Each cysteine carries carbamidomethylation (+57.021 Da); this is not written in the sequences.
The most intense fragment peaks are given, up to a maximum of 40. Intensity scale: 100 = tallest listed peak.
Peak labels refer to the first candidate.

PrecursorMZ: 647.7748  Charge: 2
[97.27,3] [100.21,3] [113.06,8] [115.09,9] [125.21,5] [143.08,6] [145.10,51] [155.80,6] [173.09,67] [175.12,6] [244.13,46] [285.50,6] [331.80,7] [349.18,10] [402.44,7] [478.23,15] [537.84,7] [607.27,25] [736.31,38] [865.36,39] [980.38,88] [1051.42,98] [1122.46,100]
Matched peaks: [(175.12, "y1"), (349.18, "y3"), (478.23, "y4"), (607.27, "y5"), (736.31, "y6"), (865.36, "y7"), (980.38, "y8"), (1051.42, "y9"), (1122.46, "y10"), (173.09, "b2"), (244.13, "b3"), (145.10, "a2"), (115.09, "AA-CO internal"), (143.08, "AA internal")]
ID: TAAADEEEESSR - confident
Mods: none
Backbone bonds with an ion: 9 of 11
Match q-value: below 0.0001
Taxon: Toxoplasma gondii

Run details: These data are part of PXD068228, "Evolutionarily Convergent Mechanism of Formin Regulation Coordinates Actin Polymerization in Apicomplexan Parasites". Species of origin: Toxoplasma gondii ME49. Experimental condition: strain: ME49; extract: in-gel tryptic digest. enzyme=trypsin. Instrument: Orbitrap Eclipse.